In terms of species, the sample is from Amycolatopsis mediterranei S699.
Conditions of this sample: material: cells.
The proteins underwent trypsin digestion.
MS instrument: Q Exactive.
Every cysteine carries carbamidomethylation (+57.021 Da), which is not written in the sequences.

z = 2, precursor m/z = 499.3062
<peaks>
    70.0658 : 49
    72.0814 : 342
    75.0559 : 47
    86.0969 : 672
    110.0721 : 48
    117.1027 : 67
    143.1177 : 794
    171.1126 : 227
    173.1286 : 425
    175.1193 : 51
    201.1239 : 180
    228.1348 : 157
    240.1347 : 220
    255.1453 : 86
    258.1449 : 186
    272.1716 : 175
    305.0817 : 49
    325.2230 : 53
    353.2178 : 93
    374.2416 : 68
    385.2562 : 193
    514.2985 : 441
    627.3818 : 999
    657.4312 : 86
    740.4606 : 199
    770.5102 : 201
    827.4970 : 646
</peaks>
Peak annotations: {"175.1193": "y1 +R", "272.1716": "y2 +P", "385.2562": "y3 +I", "514.2985": "y4 +E", "627.3818": "y5 +L", "740.4606": "y6 +I", "827.4970": "y7 +S", "171.1126": "b2 +GI", "258.1449": "b3 +S", "255.1453": "y2-NH3", "240.1347": "b3-H2O", "353.2178": "b4-H2O", "143.1177": "a2", "173.1286": "internal IS-CO", "201.1239": "internal IS", "70.0658": "P immonium", "86.0969": "L/I immonium"}
Hits:
* GISILEIPR, 0.99
Mods: none; Chemical formula: C45H80N12O13; Mass error: +1.1 ppm; Explained intensity: 83%; Bond coverage: 7 of 8; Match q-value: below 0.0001; Measured neutral mass: 996.598 Da; Residues the ladder does not order: G1-I2